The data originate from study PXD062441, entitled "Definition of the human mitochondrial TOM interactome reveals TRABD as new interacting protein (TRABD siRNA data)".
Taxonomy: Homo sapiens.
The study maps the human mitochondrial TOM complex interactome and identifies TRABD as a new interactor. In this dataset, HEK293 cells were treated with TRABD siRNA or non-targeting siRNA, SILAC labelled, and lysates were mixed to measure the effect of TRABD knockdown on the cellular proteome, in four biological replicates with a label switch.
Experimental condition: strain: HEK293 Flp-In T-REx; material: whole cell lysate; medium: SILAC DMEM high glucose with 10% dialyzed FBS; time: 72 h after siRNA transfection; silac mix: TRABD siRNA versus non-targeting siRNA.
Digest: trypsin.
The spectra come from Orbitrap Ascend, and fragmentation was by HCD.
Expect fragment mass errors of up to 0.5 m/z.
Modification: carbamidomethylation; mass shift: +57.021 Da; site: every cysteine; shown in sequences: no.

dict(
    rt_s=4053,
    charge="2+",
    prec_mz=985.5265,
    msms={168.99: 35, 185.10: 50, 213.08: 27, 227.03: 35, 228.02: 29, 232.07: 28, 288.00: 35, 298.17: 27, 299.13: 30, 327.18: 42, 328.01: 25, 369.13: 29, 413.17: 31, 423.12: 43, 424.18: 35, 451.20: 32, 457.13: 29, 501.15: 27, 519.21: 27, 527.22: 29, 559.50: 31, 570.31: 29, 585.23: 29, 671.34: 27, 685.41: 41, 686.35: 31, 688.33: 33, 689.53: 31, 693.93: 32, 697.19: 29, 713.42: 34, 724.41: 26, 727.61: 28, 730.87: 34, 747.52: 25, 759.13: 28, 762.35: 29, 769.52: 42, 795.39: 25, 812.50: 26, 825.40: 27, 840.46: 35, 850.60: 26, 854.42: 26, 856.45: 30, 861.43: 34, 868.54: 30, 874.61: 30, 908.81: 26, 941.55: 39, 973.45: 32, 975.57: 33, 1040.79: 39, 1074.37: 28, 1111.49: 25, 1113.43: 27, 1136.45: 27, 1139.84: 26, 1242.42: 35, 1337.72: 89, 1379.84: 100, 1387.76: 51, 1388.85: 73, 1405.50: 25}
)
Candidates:
1) VLGFSEPTVVTAALNCVGK[+8.0142] (confident, 99%)
PTMs: a heavy SILAC label on K19 | Molecular formula: C81[13C]6H144N20[15N]2O27S | Bonds covered: 8 of 18 | Source protein: U4/U6 small nuclear ribonucleoprotein Prp3 (PRPF3, O43395) | Position in protein: 22-40 | Protein's organism: Homo sapiens | Neutral mass: 1969.038 Da | Order taken from the database: V1-L2, G3-E6, P7-T8, A13-L14, N15-K19
What each peak is:
y5	585.23
y7	769.52
y8	840.46
y9	941.55
y10	1040.79
y11	1139.84
y11(2+)	570.31
y13	1337.72
b2	213.08
a2	185.10